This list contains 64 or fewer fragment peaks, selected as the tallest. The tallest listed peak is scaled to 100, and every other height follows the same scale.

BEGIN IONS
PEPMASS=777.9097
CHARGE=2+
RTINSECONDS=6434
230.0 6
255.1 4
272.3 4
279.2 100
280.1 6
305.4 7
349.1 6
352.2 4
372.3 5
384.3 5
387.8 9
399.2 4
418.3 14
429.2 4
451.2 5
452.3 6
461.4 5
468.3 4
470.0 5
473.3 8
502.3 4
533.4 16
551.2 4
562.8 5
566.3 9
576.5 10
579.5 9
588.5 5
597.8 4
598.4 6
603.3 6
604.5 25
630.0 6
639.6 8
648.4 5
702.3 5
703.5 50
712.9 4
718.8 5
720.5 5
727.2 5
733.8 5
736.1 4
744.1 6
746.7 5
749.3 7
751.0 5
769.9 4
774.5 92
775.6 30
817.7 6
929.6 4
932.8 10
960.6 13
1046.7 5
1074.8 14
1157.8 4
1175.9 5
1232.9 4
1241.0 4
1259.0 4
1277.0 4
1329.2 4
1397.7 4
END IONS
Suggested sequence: (tmtpro)-IDAVAWNTTPY
Est. probability: 99%
Modified residues: a TMTpro tag on the N-terminus
Formula: C66[13C]7H108N14[15N]2O21
Monoisotopic mass: 1553.8050 Da
Error: -0.1 ppm
Bonds covered: 8 of 10
From protein: Threonine--tRNA ligase, mitochondrial (TARS2, Q9BW92)
Protein positions: 71-81
Species: Homo sapiens
Termini: one end was not made by the enzyme
Peak assignments: 279.2 y2, 774.5 b5, 703.5 b4, 775.6 b5 13C, 604.5 b3, 533.4 b2, 418.3 b1, 1074.8 b7, 960.6 b6, 576.5 a3, 1157.8 b8-H2O

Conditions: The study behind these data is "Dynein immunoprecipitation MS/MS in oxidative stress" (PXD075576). The sample under study is from Homo sapiens. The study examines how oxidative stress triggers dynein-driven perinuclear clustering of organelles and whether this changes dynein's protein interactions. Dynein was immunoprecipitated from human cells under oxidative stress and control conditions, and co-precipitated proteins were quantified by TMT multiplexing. Proteolysis: trypsin. For these measurements the instrument was Orbitrap Eclipse and fragmentation was done by HCD. Expect fragment mass errors of up to 0.5 m/z.